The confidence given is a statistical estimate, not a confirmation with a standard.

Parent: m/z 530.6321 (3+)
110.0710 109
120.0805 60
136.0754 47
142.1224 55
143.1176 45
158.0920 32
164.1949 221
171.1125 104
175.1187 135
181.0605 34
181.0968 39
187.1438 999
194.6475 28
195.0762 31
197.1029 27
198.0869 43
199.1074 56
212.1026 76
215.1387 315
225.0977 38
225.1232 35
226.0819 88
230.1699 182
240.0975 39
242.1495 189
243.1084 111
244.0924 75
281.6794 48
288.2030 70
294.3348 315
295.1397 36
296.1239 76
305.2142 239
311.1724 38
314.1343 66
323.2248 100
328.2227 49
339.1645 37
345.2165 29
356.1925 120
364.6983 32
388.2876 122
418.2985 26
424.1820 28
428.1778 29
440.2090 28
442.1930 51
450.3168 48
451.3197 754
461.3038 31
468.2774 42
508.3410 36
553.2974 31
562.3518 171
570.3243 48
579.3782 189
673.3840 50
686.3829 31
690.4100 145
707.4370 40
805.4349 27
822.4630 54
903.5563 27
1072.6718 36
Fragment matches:
| m/z | ion |
|---|---|
| 171.11 | internal-PT-CO |
| 181.10 | internal-PT-H2O |
| 187.14 | a2 |
| 199.11 | internal-PT |
| 212.10 | internal-NP |
| 215.14 | b2 |
| 242.15 | internal-IQ |
| 243.11 | internal-QN |
| 244.09 | internal-DQ |
| 281.68 | y2-NH3++ |
| 296.12 | internal-PTD-H2O |
| 305.21 | tag ion |
| 314.13 | internal-PTD |
| 328.22 | b3 |
| 356.19 | internal-IQN |
| 428.18 | internal-NPTD |
| 442.19 | internal-PTDQ |
| 451.32 | y1 |
| 553.30 | b5-NH3 |
| 562.35 | y2-NH3 |
| 570.32 | b5 |
| 579.38 | y2 |
| 690.41 | y3-NH3 |
| 707.44 | y3 |
| 805.43 | y4-NH3 |
| 822.46 | y4 |
Hits:
* TIIQNPTDQQK[TMTpro] | firm
Formula: C62[13C]7H117N17[15N]2O23
Calculated monoisotopic mass: 1588.8745 Da
Precursor error: -0.0 ppm
Bonds covered: 7 of 10
From protein: Proliferation-associated protein 2G4 (Pa2g4, P50580)
Location: 200-210
Protein's organism: Mus musculus
Residues the ladder does not order: T1-I2, Q4-N5, P6-T7

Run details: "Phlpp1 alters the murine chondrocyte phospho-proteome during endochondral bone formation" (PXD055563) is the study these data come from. The origin of the sample is Mus musculus. Conditions of this sample: material: chondrocytes; extract: total protein (unenriched); fraction: 06. The protease here was trypsin. The data come from Orbitrap Fusion Lumos.